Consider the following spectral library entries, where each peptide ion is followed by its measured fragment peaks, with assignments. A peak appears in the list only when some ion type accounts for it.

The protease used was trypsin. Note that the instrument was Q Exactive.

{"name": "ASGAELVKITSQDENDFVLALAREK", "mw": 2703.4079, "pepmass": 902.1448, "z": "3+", "mz": [197.128, 198.087, 201.087, 215.139, 216.098, 230.077, 243.134, 244.092, 259.140, 287.135, 416.176, 432.256, 474.147, 501.267, 503.293, 511.252, 529.262, 616.377, 628.330, 687.416, 800.499, 869.508, 899.565, 970.554, 1046.631, 1161.656, 1185.645, 1948.991], "int": [7, 28, 7, 10, 27, 6, 10, 8, 6, 10, 12, 11, 8, 10, 30, 10, 12, 23, 25, 56, 100, 11, 34, 7, 11, 11, 7, 7], "annotation": ["int. IT-H2O", "b3-H2O", "int. AE", "int. IT", "b3", "int. ND", "int. EL", "int. QD", "a4", "b4", "b5", "y3", "int. DEND", "a6", "y4", "b6-H2O", "b6", "y5", "b7", "y6", "y7", "b9", "y8", "b10", "y9", "y10", "b12", "y17"]}
Reliability: almost certain, 99%

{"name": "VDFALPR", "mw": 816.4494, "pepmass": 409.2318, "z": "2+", "mz": [70.066, 72.082, 86.097, 88.040, 120.081, 157.134, 175.119, 185.129, 187.108, 191.118, 215.103, 219.113, 235.108, 255.145, 263.103, 272.172, 334.139, 362.171, 385.256, 456.293, 603.361, 718.389], "int": [5, 100, 32, 4, 53, 2, 8, 2, 15, 5, 12, 5, 4, 14, 1, 11, 3, 1, 13, 23, 28, 12], "annotation": ["immonium P", "immonium V", "immonium L/I", "immonium D", "immonium F", "int. AL-CO", "y1", "int. AL", "a2", "int. FA-CO", "b2", "int. FA", "int. DF-CO", "y2-NH3", "int. DF", "y2", "int. DFA", "b3", "y3", "y4", "y5", "y6"]}
Reliability: almost certain, 99%

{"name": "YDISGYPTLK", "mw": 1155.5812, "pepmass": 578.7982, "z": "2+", "mz": [84.082, 86.097, 129.102, 130.086, 136.076, 147.113, 173.129, 181.097, 183.113, 199.108, 201.123, 215.140, 229.118, 242.186, 251.103, 258.145, 260.197, 279.098, 294.181, 308.124, 312.192, 316.151, 361.245, 440.287, 458.298, 621.361, 678.384, 747.404, 765.414, 878.499, 993.528], "int": [5, 100, 12, 4, 77, 7, 3, 6, 3, 4, 23, 2, 6, 2, 18, 1, 6, 28, 5, 3, 3, 2, 2, 5, 27, 2, 10, 1, 28, 9, 3], "annotation": ["immonium K-NH3", "immonium L/I", "y1-H2O", "y1-NH3", "immonium Y", "y1", "int. IS-CO", "int. PT-H2O", "int. IS-H2O", "int. PT", "int. IS", "int. TL", "int. DI", "y2-H2O", "a2", "int. ISG", "y2", "b2", "int. PTL-H2O", "int. SGY", "int. PTL", "int. DIS", "y3", "y4-H2O", "y4", "y5", "y6", "y7-H2O", "y7", "y8", "y9"]}
Reliability: almost certain, 99%